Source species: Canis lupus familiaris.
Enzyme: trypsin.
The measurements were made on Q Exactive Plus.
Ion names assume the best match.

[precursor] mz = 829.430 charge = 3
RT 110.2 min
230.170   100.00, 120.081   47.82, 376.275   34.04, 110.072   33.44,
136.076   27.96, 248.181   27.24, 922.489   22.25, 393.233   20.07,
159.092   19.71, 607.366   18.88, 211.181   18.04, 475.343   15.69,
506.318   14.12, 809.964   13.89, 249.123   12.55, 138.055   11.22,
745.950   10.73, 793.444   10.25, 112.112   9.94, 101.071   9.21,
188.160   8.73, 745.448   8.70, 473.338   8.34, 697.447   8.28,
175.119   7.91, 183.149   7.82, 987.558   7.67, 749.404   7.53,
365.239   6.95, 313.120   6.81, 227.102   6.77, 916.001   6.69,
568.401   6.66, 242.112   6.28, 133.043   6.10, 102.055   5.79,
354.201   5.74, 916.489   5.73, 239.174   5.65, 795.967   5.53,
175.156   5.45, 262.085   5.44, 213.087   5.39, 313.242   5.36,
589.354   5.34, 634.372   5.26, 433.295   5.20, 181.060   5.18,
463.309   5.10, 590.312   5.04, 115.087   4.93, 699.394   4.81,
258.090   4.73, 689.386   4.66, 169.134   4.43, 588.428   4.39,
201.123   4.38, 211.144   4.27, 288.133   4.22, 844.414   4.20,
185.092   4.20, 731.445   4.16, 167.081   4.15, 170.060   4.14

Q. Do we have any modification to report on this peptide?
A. Yes. Modification entry: a TMT 6/10/11-plex tag on the N-terminus, a TMT 6/10/11-plex tag on K8 and oxidation on M15.

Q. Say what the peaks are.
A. y2 (313.120) | b1 (393.233) | b2 (506.318) | b3 (607.366) | b4 (793.444) | b5 (922.489) | b8^2 (745.448) | b9^2 (809.964) | b11^2 (916.001) | y2-64 (249.123) | b3-18 (589.354) | a1 (365.239) | PLK(tmt) internal (568.401) | EPLK(tmt) internal (697.447) | imm(Q) (101.071) | imm(E) (102.055) | imm(F) (120.081) | imm(Y) (136.076) | imm(W) (159.092) | whole tag (230.170) | b8^2 M+1 (745.950)

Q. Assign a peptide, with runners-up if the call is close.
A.
1. (tmt)-YLTWEPLK(tmt)EPDQTNM(ox)F (confidence 0.99)

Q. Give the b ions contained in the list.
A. b1, b2, b3, b4, b5, b8, b9 and b11.